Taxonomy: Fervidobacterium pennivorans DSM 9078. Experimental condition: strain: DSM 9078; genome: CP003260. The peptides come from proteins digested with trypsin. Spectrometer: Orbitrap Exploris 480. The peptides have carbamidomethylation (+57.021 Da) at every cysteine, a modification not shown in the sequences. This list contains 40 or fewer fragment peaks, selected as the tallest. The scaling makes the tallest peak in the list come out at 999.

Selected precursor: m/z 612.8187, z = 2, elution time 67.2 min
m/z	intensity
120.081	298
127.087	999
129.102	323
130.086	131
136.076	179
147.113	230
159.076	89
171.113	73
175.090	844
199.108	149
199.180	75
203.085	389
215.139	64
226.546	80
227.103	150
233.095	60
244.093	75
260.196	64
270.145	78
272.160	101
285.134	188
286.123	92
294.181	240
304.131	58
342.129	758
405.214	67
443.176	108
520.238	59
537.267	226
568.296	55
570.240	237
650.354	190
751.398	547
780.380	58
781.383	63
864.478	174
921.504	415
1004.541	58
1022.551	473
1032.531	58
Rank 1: AMTGLTLNEFK
Posterior probability: 0.99
Alternatives: n/a
Precursor mass error: +0.7 ppm
Explained intensity: 62%
Bond coverage: 8 of 10
From protein: Heat-inducible transcription repressor HrcA (hrcA, H9UEI4)
Taxon: Fervidobacterium pennivorans
Precursor neutral mass: 1223.623 Da
Order not fixed by the main ion series: A1-M2, N8-E9
Fragment ions: imm(F) 120.08, y1-18 129.10, y1-17 130.09, y1 147.11, int. TG 159.08, int. GL 171.11, a2 175.09, b2 203.09, int. LT 215.14, int. MT 233.10, int. NE 244.09, int. TGL 272.16, b3-18 286.12, y2 294.18, b3 304.13, y3-18 405.21, y4-17 520.24, y4 537.27, y10-18^2+ 568.30, y5 650.35, y6 751.40, y7 864.48, y8 921.50, y9-18 1004.54, y9 1022.55